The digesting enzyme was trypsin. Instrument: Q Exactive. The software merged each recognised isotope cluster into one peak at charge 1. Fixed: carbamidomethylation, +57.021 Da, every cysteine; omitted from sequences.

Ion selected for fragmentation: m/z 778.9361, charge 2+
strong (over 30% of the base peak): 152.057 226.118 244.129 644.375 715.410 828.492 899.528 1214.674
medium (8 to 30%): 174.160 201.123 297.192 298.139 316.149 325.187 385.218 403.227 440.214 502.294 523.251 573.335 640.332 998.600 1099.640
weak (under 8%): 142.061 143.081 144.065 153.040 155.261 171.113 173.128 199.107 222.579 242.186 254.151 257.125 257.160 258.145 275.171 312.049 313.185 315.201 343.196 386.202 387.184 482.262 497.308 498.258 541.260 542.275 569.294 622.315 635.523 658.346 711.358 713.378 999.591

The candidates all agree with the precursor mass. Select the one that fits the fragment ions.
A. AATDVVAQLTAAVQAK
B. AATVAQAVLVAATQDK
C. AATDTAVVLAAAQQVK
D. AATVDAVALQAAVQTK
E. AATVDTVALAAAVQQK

Pick E, AATVDTVALAAAVQQK.

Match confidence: 0.99
Identified fragments: 143.081 [b2] | 171.113 [int VA] | 173.128 [int TV-CO] | 201.123 [int TV] | 226.118 [b3-H2O] | 244.129 [b3] | 257.125 [int QQ] | 257.160 [y2-H2O] | 258.145 [y2-NH3] | 275.171 [y2] | 298.139 [int TVD-H2O] | 313.185 [int AAAV] | 315.201 [a4] | 316.149 [int TVD] | 325.187 [b4-H2O] | 343.196 [b4] | 385.218 [y3-H2O] | 386.202 [y3-NH3] | 387.184 [int ATVD] | 403.227 [y3] | 440.214 [b5-H2O] | 502.294 [y4] | 541.260 [b6-H2O] | 573.335 [y5] | 640.332 [b7-H2O] | 644.375 [y6] | 658.346 [b7] | 711.358 [b8-H2O] | 715.410 [y7] | 828.492 [y8] | 899.528 [y9] | 998.600 [y10] | 1099.640 [y11] | 1214.674 [y12]